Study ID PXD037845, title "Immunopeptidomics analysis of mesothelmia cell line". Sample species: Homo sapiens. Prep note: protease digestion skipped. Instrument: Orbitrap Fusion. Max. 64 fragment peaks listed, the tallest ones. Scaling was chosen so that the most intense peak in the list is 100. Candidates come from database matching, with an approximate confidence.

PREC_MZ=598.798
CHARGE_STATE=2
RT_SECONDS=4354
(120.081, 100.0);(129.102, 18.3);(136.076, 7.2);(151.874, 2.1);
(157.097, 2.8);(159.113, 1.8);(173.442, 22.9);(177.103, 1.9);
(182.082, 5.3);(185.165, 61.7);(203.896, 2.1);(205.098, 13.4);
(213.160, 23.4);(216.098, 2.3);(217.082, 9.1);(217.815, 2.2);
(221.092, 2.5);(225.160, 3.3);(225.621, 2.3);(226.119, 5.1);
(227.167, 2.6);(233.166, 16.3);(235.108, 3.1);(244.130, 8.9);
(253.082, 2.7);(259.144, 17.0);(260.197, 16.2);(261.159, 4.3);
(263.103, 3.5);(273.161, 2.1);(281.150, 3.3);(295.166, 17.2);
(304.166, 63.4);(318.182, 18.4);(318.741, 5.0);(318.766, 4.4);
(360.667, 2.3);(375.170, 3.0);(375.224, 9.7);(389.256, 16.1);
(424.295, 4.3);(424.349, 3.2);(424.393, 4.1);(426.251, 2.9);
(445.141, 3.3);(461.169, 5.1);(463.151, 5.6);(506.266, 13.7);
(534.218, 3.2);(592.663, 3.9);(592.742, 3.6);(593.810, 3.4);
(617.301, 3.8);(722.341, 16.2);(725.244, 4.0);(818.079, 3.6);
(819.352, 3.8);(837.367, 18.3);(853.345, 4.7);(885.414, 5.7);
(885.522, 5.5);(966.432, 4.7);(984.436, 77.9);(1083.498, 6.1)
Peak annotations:
260.197	y2 +KL
375.224	y3 +D
506.266	y4 +M
722.341	y6 +SE
837.367	y7 +D
984.436	y8 +F
1083.498	y9 +V
213.160	b2 +IV
617.301	y5-H2O
819.352	y7-H2O
966.432	y8-H2O
185.165	a2
217.082	int. SE
235.108	int. FD-CO
244.130	int. DK
263.103	int. FD
375.170	int. MDK
463.151	int. DSEM
120.081	F immonium
Candidates:
* IVFDSEMDKL: 0.99
Modifications: none
Formula: C53H85N11O18S
Calculated monoisotopic mass: 1195.5795 Da
Cleavages seen: 7 of 9
From protein: DNA-directed RNA polymerase I subunit RPA1 (POLR1A, O95602)
Residues: 400-409
Organism: Homo sapiens
Order not shown by the fragments: S5-E6, K9-L10